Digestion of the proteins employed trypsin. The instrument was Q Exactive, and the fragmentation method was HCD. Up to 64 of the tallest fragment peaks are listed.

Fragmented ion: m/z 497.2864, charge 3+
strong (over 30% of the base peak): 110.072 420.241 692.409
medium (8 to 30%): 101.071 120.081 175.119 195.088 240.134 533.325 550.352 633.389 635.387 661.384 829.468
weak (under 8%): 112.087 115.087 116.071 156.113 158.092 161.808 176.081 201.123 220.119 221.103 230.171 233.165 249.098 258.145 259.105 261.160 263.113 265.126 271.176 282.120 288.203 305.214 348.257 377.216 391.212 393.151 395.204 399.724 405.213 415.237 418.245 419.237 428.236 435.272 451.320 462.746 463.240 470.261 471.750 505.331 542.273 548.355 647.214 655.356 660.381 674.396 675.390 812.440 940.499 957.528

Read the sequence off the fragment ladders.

The precursor ion (m/z 497.2864, charge 3+) has a neutral mass of 1488.837 Da.

From a start of water plus a proton (19.018), the y ions read from the C-terminal end:
y1 175.119: +156.101 = R
y2 288.203: +113.084 = L/I
y3 435.272: +147.069 = F
y4 548.355: +113.083 = L/I
y5 635.387: +87.032 = S
y6 692.409: +57.022 = G
y7 829.468: +137.059 = H
y8 957.528: +128.060 = Q
Delta mass, final y ion to intact peptide (MH+): 532.32 = perhaps D + L/I, or E + V, or M + P, after taking off the terminal +304.21 (order unknown)

Stepping through the b ions from the N-terminus, beginning from a proton (1.007):
b1 420.241: +419.234 = D with the terminal +304.21
b2 533.325: +113.084 = L/I
b3 661.384: +128.059 = Q

Peptide match [TMTpro]-DLQHGSLFLR; calc. mass 1488.837 Da. Note that the steps do not separate L from I.

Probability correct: 99%
Annotation:
101.07  imm. Q
110.07  imm. H
112.09  imm. R-NH3
120.08  imm. F
158.09  y_1-NH3
175.12  y_1
195.09  internal HG
201.12  internal SL
233.17  internal LF-CO
240.13  internal GSL-H2O
258.15  internal GSL
261.16  internal LF
271.18  y_2-NH3
282.12  internal HGS
288.20  y_2
305.21  tag ion
391.21  b_4-NH3^2
395.20  internal HGSL
399.72  b_4^2
405.21  internal GSLF
415.24  y_7^2
418.25  y_3-NH3
420.24  b_1
428.24  b_5^2
435.27  y_3
462.75  b_6-H2O^2
463.24  b_6-NH3^2
470.26  y_8-H2O^2
471.75  b_6^2
505.33  a_2
533.33  b_2
548.36  y_4
633.39  a_3
635.39  y_5
661.38  b_3
674.40  y_6-H2O
692.41  y_6
812.44  y_7-NH3
829.47  y_7
940.50  y_8-NH3
957.53  y_8